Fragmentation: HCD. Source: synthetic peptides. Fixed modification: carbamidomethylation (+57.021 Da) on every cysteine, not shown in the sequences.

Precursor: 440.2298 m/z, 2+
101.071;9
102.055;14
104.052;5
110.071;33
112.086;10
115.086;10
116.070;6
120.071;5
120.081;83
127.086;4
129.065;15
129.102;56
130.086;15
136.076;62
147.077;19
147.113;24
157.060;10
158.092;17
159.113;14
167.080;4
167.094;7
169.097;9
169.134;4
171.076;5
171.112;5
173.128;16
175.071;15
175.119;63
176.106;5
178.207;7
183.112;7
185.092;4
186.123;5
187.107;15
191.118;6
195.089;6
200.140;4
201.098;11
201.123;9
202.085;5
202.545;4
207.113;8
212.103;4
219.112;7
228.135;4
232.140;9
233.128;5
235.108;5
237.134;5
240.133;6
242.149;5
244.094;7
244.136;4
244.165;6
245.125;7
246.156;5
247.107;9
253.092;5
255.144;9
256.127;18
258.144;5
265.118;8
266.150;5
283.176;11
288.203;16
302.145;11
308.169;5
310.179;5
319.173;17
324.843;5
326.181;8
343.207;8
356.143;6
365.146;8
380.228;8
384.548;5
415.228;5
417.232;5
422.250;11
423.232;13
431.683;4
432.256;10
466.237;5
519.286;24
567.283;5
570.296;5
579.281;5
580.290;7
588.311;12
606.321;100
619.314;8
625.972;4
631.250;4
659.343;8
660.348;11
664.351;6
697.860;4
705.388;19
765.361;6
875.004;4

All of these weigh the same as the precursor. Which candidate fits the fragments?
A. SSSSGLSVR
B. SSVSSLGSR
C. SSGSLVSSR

SSVSSLGSR, labeled B. Counting the matched b and y ions gives 3 for A, 7 for B and 3 for C.

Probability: 0.99
Ions assigned: {"Imm-R-NH3": 112.086, "a2": 147.077, "b2-H2O": 157.060, "y1-NH3": 158.092, "b2": 175.071, "y1": 175.119, "internal SLG-H2O": 240.133, "y2-NH3": 245.125, "b3-H2O": 256.127, "internal SLG": 258.144, "y3-NH3": 302.145, "y3": 319.173, "y4-NH3": 415.228, "y4": 432.256, "y5": 519.286, "y6-H2O": 588.311, "y6": 606.321, "y7": 705.388}